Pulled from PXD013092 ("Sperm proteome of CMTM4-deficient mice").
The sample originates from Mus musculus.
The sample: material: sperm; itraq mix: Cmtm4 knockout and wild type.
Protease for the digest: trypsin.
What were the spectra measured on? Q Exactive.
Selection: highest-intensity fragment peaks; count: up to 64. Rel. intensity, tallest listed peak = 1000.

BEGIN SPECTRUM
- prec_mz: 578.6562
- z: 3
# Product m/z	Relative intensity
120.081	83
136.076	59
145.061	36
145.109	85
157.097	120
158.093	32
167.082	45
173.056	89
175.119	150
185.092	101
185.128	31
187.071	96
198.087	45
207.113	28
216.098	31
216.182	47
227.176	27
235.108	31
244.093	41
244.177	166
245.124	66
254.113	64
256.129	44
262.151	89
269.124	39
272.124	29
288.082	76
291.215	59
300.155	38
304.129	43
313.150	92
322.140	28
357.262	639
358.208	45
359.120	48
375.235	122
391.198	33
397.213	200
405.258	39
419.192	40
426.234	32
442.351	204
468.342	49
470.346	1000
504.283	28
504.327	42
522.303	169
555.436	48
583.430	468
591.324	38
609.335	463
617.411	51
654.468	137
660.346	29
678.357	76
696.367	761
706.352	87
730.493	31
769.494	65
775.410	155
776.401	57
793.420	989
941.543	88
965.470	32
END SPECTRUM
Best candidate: (+144.10)-VLILADGDPSSFLSR 0.99
Mods: an iTRAQ 4-plex tag on the N-terminus
Calculated mass: 1732.9481 Da
Error: -0.8 ppm
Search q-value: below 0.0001
Protein's organism: Mus musculus
Neutral mass: 1732.947 Da
Order taken from the database: G7-D8
Marked peaks: 120.081 [F immonium]; 145.061 [int(DG-CO)]; 145.109 [intact tag]; 157.097 [int(PS-CO)]; 158.093 [y1-NH3]; 167.082 [int(PS-H2O)]; 173.056 [int(DG)]; 175.119 [y1]; 185.092 [int(PS)]; 185.128 [int(LA)]; 187.071 [int(AD)]; 207.113 [int(SF-CO)]; 216.182 [a1]; 227.176 [int(LI)]; 235.108 [int(SF)]; 244.093 [int(ADG)]; 244.177 [b1]; 245.124 [y2-NH3]; 254.113 [int(PSS-H2O)]; 262.151 [y2]; 272.124 [int(PSS)]; 288.082 [int(DGD)]; 300.155 [int(LAD)]; 304.129 [int(SSF-H2O)]; 322.140 [int(SSF)]; 357.262 [b2]; 358.208 [y3-NH3]; 359.120 [int(ADGD)]; 375.235 [y3]; 397.213 [y7 2+]; 419.192 [int(PSSF)]; 442.351 [a3]; 470.346 [b3]; 522.303 [y4]; 555.436 [a4]; 583.430 [b4]; 591.324 [y5-H2O]; 609.335 [y5]; 654.468 [b5]; 678.357 [y6-H2O]; 696.367 [y6]; 769.494 [b6]; 775.410 [y7-H2O]; 776.401 [y7-NH3]; 793.420 [y7]; 941.543 [b8]; 965.470 [y9]